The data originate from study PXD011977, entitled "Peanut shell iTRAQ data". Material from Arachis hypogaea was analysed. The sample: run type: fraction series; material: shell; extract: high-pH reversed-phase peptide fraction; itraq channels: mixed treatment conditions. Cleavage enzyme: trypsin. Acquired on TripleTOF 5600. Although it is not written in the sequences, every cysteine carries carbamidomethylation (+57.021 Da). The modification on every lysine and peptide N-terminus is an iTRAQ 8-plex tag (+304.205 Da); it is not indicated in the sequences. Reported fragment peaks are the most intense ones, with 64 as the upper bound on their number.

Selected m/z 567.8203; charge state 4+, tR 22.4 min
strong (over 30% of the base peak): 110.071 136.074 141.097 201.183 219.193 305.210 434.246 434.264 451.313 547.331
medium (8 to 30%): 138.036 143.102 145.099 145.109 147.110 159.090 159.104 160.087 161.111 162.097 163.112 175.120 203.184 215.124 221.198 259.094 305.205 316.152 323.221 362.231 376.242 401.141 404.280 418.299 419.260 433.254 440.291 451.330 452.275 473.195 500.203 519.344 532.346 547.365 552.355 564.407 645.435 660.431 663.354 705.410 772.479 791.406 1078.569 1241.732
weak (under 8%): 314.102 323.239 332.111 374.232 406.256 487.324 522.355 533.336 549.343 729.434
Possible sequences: unassigned